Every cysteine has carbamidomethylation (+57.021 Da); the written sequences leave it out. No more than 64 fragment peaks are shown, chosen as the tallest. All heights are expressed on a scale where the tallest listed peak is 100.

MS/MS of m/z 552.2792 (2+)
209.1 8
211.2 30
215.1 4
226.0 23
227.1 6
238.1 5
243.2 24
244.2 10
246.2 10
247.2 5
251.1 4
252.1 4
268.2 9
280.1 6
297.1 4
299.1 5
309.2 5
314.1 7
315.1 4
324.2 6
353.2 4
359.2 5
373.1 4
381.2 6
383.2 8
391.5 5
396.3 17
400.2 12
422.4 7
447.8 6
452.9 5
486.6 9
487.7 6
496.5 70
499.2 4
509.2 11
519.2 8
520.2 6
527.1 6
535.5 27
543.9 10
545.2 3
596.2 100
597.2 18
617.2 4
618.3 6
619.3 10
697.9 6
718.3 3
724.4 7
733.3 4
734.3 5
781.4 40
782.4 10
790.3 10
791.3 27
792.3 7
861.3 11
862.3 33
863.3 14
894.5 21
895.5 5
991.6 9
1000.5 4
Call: NQAGDVCIVK [0.90]
Modified residues: only the fixed ones
Elemental formula: C45H78N14O16S
Intensity explained: 15%
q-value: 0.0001
Protein: Putative DNA-3-methyladenine glycosylase YfjP (yfjP, O31544)
Protein positions: 42-51
Protein's organism: Bacillus subtilis
Residues whose order the peaks leave open: N1-Q2, V9-K10
Marked peaks:
209.1 8 ?
211.2 30 ?
215.1 4 a2
226.0 23 b2-NH3
227.1 6 ?
238.1 5 ?
243.2 24 b2
244.2 10 ?
246.2 10 y2
247.2 5 ?
251.1 4 ?
252.1 4 ?
268.2 9 ?
280.1 6 ?
297.1 4 b3-NH3
299.1 5 ?
309.2 5 ?
314.1 7 b3
315.1 4 ?
324.2 6 ?
353.2 4 b4-H2O
359.2 5 y3
373.1 4 ?
381.2 6 ?
383.2 8 ?
391.5 5 ?
396.3 17 ?
400.2 12 ?
422.4 7 ?
447.8 6 ?
452.9 5 ?
486.6 9 ?
487.7 6 ?
496.5 70 ?
499.2 4 ?
509.2 11 ?
519.2 8 y4
520.2 6 ?
527.1 6 ?
535.5 27 ?
543.9 10 ?
545.2 3 ?
596.2 100 ?
597.2 18 ?
617.2 4 ?
618.3 6 y5
619.3 10 ?
697.9 6 ?
718.3 3 ?
724.4 7 ?
733.3 4 y6
734.3 5 ?
781.4 40 ?
782.4 10 ?
790.3 10 y7
791.3 27 ?
792.3 7 ?
861.3 11 y8
862.3 33 ?
863.3 14 ?
894.5 21 ?
895.5 5 ?
991.6 9 ?
1000.5 4 ?

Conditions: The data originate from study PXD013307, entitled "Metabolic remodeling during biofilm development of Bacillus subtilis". Source species: Bacillus subtilis subsp. subtilis NCIB 3610 = ATCC 6051 = DSM 10. Sample conditions: strain: NCIB 3610; material: pellicle biofilm cells; time: 32 h. Protein cleavage by trypsin. The experiment used HCD for fragmentation. Fragments were measured at unit resolution, so match them within 0.5 m/z.